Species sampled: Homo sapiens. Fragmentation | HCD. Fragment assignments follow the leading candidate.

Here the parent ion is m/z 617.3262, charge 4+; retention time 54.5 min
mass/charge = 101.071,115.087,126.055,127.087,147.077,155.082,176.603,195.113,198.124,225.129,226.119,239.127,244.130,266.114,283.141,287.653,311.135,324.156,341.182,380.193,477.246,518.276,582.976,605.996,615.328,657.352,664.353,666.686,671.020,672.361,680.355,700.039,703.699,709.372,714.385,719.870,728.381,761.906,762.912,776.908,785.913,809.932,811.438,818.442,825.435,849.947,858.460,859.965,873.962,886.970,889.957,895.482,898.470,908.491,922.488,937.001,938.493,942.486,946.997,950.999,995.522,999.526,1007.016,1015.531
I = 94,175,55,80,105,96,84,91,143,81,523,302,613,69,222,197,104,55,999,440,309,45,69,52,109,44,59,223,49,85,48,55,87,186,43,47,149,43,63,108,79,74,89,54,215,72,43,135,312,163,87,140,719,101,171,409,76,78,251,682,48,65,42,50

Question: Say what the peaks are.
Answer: imm(Q) = 101.071 | int(GP-CO) = 127.087 | y1 = 147.077 | int(GP) = 155.082 | int(PP) = 195.113 | a2 = 198.124 | b2 = 226.119 | y2 = 244.130 | b3-NH3 = 266.114 | b3 = 283.141 | y3-NH3 = 324.156 | y3 = 341.182 | b4 = 380.193 | b5 = 477.246 | b20^3 = 666.686 | b21^3 = 709.372 | y15^2 = 785.913 | y16^2 = 849.947 | y17-NH3^2 = 889.957 | y17^2 = 898.470 | y18^2 = 946.997 | y19^2 = 995.522 | b20^2 = 999.526

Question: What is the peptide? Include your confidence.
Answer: PQGPPPPPQGGRPPRPAQGQQPPQ [0.99]

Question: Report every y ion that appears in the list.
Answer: y1, y2, y3, y15, y16, y17, y18 and y19.

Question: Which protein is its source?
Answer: Basic salivary proline-rich protein 4 (PRB4, P10163), residues 287 to 310.

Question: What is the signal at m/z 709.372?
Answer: m/z 709.372 is assigned as b21^3, that is, the first 21 residues (PQGPPPPPQGGRPPRPAQGQQ), charge 3+.